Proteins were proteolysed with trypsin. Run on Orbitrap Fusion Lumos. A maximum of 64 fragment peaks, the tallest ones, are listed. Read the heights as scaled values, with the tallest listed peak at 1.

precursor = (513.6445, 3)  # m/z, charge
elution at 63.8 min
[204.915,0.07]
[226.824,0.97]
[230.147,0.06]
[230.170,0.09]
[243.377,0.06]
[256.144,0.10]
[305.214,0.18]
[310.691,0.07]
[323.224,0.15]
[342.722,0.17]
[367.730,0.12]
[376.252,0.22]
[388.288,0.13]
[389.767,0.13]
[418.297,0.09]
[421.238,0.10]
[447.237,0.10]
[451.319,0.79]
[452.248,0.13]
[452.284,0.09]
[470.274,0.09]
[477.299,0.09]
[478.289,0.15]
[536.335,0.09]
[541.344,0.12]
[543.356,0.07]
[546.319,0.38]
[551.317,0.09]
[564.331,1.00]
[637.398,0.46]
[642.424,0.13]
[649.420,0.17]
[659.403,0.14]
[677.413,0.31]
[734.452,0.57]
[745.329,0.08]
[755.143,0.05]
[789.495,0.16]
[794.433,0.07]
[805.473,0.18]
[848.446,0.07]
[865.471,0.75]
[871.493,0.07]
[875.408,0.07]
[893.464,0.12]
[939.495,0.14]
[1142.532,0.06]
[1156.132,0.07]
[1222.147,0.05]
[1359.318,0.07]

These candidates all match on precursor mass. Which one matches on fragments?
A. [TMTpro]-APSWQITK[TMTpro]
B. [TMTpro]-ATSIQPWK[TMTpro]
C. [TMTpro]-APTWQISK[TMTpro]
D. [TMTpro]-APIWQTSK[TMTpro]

The answer is B, [TMTpro]-ATSIQPWK[TMTpro]. Count the b and y ions that match: 2 for A, 9 for B, 2 for C and 2 for D.

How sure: very high
Identified fragments: 451.319 y1 | 637.398 y2 | 734.452 y3 | 367.730 y3^2+ | 376.252 b1 | 477.299 b2 | 564.331 b3 | 677.413 b4 | 805.473 b5 | 310.691 y2-17^2+ | 546.319 b3-18 | 659.403 b4-18 | 536.335 a3 | 649.420 a4 | 305.214 whole tag